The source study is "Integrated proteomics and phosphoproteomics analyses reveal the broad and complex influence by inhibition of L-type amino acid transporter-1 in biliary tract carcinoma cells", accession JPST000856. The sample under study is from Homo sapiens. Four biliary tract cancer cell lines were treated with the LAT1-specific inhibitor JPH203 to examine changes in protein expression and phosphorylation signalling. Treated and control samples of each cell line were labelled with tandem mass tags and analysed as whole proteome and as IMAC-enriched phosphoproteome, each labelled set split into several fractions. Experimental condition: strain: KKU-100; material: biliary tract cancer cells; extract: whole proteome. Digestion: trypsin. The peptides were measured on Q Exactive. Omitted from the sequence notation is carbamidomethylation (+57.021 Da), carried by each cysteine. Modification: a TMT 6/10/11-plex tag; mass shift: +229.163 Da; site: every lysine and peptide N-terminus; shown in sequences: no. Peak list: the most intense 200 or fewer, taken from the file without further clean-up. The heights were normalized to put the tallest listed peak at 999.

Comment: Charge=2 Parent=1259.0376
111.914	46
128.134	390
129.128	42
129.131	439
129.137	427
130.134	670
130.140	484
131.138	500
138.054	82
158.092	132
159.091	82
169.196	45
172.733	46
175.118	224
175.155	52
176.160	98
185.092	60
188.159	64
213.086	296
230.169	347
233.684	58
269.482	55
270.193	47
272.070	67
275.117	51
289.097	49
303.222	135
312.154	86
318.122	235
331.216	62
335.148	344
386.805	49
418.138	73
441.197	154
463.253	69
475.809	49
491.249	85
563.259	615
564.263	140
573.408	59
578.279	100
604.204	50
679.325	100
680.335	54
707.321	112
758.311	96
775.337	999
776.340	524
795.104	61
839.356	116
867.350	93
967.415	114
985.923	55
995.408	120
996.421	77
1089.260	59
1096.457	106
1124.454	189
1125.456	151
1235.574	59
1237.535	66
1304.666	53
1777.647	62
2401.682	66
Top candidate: TCSECQELFWGDPDVECR
Reliability: 99%
Other possibilities: none
Modified residues: only the fixed ones; Elemental formula: C102[13C]4H158N27[15N]O37S3; Monoisotopic mass: 2516.0609 Da; Explained intensity: 86%; Backbone bonds with an ion: 12 of 17; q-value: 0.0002; From protein: Laminin subunit beta-1 (LAMB1, P07942); Protein's organism: Homo sapiens
Fragment ions: tag reporter (128.134); tag reporter (129.128); tag reporter (129.131); tag reporter (129.137); tag reporter (130.134); tag reporter (130.140); tag reporter (131.138); y(1)-NH3+ (158.092); imm W (159.091); y(1)+ (175.118); DP-CO internal (185.092); DP internal (213.086); tag ion (230.169); CQ internal (289.097); a(1)+ (303.222); PDV internal (312.154); y(2)-NH3+ (318.122); b(1)+ (331.216); y(2)+ (335.148); ECQ internal (418.138); PDVE internal (441.197); a(2)+ (463.253); b(2)+ (491.249); y(4)+ (563.259); y(4)+ isotope (564.263); b(3)+ (578.279); a(4)+ (679.325); b(4)+ (707.321); y(6)-NH3+ (758.311); y(6)+ (775.337); y(6)+ isotope (776.340); a(5)+ (839.356); b(5)+ (867.350); a(6)+ (967.415); b(6)+ (995.408); a(7)+ (1096.457); b(7)+ (1124.454); b(7)+ isotope (1125.456); b(8)+ (1237.535)